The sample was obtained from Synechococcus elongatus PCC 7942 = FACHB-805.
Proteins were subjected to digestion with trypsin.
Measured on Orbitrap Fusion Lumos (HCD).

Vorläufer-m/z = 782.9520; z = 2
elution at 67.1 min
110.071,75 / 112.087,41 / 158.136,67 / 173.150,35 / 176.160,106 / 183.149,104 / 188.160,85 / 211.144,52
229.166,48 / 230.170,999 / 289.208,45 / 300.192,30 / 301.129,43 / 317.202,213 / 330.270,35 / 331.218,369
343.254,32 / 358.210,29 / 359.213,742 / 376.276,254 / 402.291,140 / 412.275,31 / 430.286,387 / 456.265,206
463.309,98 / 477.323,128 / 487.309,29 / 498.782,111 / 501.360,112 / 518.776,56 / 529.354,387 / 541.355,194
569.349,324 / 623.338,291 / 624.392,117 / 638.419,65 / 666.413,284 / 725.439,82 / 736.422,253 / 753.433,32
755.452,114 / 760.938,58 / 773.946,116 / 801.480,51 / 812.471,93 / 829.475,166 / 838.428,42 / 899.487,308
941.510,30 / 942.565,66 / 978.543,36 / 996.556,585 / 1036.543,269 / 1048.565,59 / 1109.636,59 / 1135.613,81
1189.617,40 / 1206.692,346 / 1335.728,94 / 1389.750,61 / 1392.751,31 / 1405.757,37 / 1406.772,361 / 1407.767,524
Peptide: [TMT6plex]-EPLPSSTFTK[TMT6plex]
Match confidence: very strong
Mods: a TMT 6/10/11-plex tag on the N-terminus and a TMT 6/10/11-plex tag on K10; Molecular formula: C66[13C]8H119N13[15N]2O21; Precursor mass error: -1.2 ppm; Explained intensity: 48%; Backbone bonds with an ion: 8 of 9; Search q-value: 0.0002; Protein match: DUF3352 domain-containing protein (Synpcc7942_0614, Q31QM3); Residues: 298-307; Organism: Synechococcus elongatus; Order not shown by the fragments: P4-S5
Peak annotations:
230.170,cleaved tag
359.213,b(1)
996.556,y(7)
331.218,a(1)
1206.692,y(9)
569.349,b(3)
376.276,y(1)
456.265,b(2)
541.355,a(3)
477.323,y(2)
624.392,y(3)
773.946,parent-H2O++
498.782,y(7)++
183.149,int(PL-CO)
812.471,y(5)
725.439,y(4)
1109.636,y(8)
211.144,int(PL)
978.543,y(7)-H2O
753.433,b(5)
941.510,b(7)
Probably mixed in: [TMT6plex]-SLVHYIC[Carbamidomethyl]SK[TMT6plex], charge 2, m/z 782.95; its peaks: b(2) 430.286, y(2) 463.309, b(3) 529.354, y(3) 623.338, b(4) 666.413, y(4) 736.422, b(5) 829.475, y(5) 899.487, b(6) 942.565, y(6) 1036.543, y(7) 1135.613, b(8) 1189.617